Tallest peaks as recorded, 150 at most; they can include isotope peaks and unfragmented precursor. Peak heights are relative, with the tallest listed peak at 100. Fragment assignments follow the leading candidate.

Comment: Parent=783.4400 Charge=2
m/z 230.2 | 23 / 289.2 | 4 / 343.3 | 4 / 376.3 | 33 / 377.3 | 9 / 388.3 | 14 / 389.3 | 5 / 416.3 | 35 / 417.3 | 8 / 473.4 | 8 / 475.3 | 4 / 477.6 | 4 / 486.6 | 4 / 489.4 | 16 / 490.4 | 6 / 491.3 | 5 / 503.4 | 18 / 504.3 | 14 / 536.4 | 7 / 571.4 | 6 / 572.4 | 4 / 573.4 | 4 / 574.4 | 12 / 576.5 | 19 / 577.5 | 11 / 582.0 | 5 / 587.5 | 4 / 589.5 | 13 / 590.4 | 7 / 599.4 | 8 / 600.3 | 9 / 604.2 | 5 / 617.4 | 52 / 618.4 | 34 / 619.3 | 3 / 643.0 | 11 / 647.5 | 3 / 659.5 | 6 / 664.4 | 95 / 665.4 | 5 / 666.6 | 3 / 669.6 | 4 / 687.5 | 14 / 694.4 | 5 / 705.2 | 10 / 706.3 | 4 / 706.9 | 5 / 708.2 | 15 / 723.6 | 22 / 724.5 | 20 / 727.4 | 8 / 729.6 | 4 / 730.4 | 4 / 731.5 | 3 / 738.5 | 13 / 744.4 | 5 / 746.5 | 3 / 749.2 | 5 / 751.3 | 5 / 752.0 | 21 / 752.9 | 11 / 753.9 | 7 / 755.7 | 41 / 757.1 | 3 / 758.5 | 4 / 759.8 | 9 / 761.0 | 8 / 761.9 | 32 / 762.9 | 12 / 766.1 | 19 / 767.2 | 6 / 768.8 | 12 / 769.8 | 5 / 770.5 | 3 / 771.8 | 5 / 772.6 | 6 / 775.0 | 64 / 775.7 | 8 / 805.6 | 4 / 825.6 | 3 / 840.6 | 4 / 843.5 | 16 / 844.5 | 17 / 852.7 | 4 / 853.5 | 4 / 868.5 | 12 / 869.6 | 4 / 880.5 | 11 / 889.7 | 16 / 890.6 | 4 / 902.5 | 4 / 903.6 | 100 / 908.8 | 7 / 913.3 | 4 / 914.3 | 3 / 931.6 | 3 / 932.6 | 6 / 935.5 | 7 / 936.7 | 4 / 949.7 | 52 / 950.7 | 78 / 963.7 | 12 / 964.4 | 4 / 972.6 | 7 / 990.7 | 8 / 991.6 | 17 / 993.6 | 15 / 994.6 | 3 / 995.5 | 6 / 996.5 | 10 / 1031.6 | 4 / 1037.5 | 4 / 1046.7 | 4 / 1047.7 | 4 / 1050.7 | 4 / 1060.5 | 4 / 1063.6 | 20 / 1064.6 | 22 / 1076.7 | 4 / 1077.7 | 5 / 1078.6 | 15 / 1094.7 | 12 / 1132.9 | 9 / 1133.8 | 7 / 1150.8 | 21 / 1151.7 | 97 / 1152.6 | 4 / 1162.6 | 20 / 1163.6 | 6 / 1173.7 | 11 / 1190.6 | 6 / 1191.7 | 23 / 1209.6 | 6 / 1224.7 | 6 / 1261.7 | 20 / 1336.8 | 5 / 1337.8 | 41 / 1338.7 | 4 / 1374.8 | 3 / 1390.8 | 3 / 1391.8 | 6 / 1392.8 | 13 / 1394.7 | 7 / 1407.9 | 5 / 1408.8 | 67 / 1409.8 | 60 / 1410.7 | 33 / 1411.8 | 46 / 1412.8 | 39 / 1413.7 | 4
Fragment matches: 376.3 [y1]; 377.3 [y1 isotope]; 388.3 [a1]; 416.3 [b1]; 417.3 [b1 isotope]; 489.4 [y2]; 490.4 [y2 isotope]; 503.4 [b2]; 576.5 [y3]; 589.5 [a3]; 599.4 [b3-H2O]; 600.3 [b3-NH3]; 617.4 [b3]; 723.6 [y4]; 825.6 [b5-H2O]; 843.5 [b5]; 949.7 [y6]; 972.6 [b6-H2O]; 990.7 [b6]; 1060.5 [b7-NH3]; 1063.6 [y7]; 1077.7 [b7]; 1150.8 [y8]; 1173.7 [b8-NH3]; 1190.6 [b8]
What it could be:
1) [TMT6plex]-WSNPEFSLK[TMT6plex], 0.99
Modifications: a TMT 6/10/11-plex tag on the N-terminus and a TMT 6/10/11-plex tag on K9 | Molecular formula: C68[13C]8H114N14[15N]2O19 | Explained intensity: 20% | Cleavages seen: 7 of 8 | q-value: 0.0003 | From protein: ATPase family AAA domain-containing protein 5 (ATAD5, Q96QE3) | Position in protein: 953-961 | Taxon: Homo sapiens | Residues whose order the peaks leave open: P4-E5

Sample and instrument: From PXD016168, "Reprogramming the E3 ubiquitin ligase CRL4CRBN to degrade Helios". organism=Homo sapiens. Experimental condition: run type: fraction series; strain: Jurkat; material: cells; health: T-cell acute lymphoblastic leukemia cell line; time: 4 hours; tmt channels: vehicle (DMSO) x3, ALV1 1 µM, ALV2 1 µM; fraction: 16. The digestion used trypsin. Setup: Orbitrap Fusion Lumos, CID. The fragment scans are low resolution (about ±0.5 m/z).